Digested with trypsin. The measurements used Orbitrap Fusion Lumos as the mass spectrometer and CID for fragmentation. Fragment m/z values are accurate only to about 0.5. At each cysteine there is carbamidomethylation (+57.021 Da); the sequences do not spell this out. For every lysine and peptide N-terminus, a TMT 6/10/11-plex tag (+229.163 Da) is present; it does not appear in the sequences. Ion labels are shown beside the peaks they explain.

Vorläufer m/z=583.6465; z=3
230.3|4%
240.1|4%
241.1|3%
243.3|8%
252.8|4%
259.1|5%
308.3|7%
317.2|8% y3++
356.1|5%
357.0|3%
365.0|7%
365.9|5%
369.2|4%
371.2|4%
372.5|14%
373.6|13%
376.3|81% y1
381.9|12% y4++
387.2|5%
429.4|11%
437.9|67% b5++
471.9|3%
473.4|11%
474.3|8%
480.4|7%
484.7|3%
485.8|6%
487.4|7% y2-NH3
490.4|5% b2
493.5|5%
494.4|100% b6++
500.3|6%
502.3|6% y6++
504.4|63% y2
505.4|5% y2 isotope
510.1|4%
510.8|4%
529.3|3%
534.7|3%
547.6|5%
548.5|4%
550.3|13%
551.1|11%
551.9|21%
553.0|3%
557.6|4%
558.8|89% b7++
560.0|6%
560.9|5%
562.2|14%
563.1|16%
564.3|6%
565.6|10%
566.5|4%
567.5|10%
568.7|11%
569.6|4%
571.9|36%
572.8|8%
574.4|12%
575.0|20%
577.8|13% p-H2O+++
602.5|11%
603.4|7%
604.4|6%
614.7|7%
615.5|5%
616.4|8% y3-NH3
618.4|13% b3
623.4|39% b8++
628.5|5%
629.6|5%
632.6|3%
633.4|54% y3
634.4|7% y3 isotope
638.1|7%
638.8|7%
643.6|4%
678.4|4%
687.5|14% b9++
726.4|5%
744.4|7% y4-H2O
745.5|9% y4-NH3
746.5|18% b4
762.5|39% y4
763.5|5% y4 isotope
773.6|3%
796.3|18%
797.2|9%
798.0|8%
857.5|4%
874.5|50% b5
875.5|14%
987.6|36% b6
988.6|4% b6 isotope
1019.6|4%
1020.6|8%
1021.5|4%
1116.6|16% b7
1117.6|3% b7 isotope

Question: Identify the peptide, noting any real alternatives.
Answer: MEQQQLEEQK [0.99]